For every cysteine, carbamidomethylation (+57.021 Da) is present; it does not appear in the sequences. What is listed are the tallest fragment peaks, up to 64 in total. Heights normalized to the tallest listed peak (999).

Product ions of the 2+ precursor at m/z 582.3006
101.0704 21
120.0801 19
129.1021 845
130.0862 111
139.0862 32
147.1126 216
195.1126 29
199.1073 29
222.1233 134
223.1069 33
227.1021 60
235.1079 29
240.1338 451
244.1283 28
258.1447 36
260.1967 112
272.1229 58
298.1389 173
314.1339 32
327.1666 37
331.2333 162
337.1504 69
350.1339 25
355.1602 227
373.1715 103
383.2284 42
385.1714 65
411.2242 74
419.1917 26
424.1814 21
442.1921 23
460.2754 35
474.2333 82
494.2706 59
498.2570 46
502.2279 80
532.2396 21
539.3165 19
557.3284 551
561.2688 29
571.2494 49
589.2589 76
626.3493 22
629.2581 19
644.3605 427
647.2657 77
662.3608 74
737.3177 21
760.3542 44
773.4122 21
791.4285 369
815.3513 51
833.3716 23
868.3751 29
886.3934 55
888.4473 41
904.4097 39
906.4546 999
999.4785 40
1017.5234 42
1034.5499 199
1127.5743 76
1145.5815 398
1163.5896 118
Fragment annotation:
147.1126 → y1
260.1967 → y2
331.2333 → y3
460.2754 → y4
557.3284 → y5
644.3605 → y6
791.4285 → y7
906.4546 → y8
1034.5499 → y9
258.1447 → b2
373.1715 → b3
833.3716 → b7
904.4097 → b8
129.1021 → y1-H2O
130.0862 → y1-NH3
539.3165 → y5-H2O
626.3493 → y6-H2O
773.4122 → y7-H2O
888.4473 → y8-H2O
1017.5234 → y9-NH3
240.1338 → b2-H2O
355.1602 → b3-H2O
502.2279 → b4-H2O
589.2589 → b5-H2O
815.3513 → b7-H2O
886.3934 → b8-H2O
999.4785 → b9-H2O
1163.5896 → precursor
199.1073 → int. PE-CO
227.1021 → int. PE
235.1079 → int. FS
244.1283 → int. KD
298.1389 → int. PEA
314.1339 → int. SPE
350.1339 → int. DFS
385.1714 → int. SPEA
411.2242 → int. PEAL
120.0801 → immonium F
ID: EKDFSPEALK (prob. 0.99)
Modified residues: none; Molecular formula: C52H82N12O18; Calculated mass: 1162.5870 Da; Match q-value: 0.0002; Measured neutral mass: 1162.587 Da; Order not fixed by the main ion series: none

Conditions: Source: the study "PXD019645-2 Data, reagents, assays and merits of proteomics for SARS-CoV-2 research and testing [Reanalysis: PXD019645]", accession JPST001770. The enzyme used for digestion was trypsin. Source instrument: Orbitrap Fusion Lumos.